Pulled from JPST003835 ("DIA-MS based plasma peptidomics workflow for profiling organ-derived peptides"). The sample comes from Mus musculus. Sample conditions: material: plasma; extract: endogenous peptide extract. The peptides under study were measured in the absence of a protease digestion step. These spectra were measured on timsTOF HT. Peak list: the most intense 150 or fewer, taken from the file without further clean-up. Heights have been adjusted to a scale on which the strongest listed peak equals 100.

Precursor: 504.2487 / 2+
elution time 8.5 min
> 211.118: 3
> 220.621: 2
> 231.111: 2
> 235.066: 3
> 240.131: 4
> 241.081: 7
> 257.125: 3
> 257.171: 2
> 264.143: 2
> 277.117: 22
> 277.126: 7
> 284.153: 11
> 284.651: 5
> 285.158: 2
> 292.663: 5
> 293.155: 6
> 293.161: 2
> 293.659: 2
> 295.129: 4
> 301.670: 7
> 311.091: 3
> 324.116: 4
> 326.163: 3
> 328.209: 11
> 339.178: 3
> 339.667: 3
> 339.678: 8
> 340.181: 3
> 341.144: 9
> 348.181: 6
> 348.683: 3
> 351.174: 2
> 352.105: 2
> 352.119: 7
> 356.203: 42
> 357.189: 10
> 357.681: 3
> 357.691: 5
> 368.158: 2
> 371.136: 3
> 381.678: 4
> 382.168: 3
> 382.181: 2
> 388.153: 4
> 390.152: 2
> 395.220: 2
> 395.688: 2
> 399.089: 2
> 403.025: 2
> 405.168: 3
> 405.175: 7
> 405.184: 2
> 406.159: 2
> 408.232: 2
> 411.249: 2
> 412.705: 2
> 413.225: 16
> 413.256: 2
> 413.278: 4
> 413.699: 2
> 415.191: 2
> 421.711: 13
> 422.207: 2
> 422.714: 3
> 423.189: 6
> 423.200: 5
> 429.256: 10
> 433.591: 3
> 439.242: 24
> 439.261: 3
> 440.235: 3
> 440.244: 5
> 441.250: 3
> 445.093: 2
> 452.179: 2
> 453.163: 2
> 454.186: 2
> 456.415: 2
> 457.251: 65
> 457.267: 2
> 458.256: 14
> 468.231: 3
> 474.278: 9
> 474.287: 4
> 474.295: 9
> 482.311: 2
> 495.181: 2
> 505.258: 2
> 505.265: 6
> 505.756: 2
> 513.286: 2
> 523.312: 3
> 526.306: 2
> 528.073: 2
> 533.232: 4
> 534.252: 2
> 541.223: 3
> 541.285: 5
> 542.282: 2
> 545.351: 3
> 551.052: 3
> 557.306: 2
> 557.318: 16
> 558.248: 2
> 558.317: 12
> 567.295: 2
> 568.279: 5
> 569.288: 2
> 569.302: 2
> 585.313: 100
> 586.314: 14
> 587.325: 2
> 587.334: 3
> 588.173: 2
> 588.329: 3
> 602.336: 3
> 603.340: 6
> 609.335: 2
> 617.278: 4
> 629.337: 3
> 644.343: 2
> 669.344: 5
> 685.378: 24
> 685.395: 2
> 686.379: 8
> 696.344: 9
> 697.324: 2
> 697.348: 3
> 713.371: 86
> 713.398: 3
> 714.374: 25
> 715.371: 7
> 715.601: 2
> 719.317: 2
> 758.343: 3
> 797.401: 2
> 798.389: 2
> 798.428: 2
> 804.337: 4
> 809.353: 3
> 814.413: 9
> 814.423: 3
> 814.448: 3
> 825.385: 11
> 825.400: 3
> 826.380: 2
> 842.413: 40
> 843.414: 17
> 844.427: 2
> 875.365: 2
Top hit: RGAATQQEF
ID confidence: 99%
Could also be: none
PTMs: none
Elemental formula: C42H66N14O15
Monoisotopic mass: 1006.4832 Da
Matched intensity: 65%
Cleavages seen: 5 of 8
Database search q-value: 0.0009
Protein match: Huntingtin-interacting protein 1-related protein (Hip1r, Q9JKY5)
Residues: 853-861
Organism: Mus musculus
Measured neutral mass: 1006.483 Da
Order not fixed by the main ion series: R1-A4
Labelled peaks:
257.13  int(QQ)
257.17  a3
277.12  y2-H2O
284.15  b6-H2O^2
284.65  b6-H2O^2 iso1
293.16  b6^2
295.13  y2
328.21  a4
339.18  b4-NH3
348.18  b7-H2O^2
348.68  b7-H2O^2 iso1
356.20  b4
357.19  b7^2
357.69  b7^2 iso1
405.18  y3-H2O
406.16  y3-NH3
412.71  b8-H2O^2
421.71  b8^2
423.19  y3
429.26  a5
439.24  b5-H2O
440.24  b5-H2O iso1
441.25  b5-H2O iso2
457.25  b5
458.26  b5 iso1
533.23  y4-H2O
557.32  a6
558.32  a6 iso1
567.30  b6-H2O
585.31  b6
586.31  b6 iso1
685.38  a7
686.38  a7 iso1
696.34  b7-NH3
697.35  b7-NH3 iso1
713.37  b7
714.37  b7 iso1
715.37  b7 iso2
814.42  a8
825.39  b8-NH3
842.41  b8
843.41  b8 iso1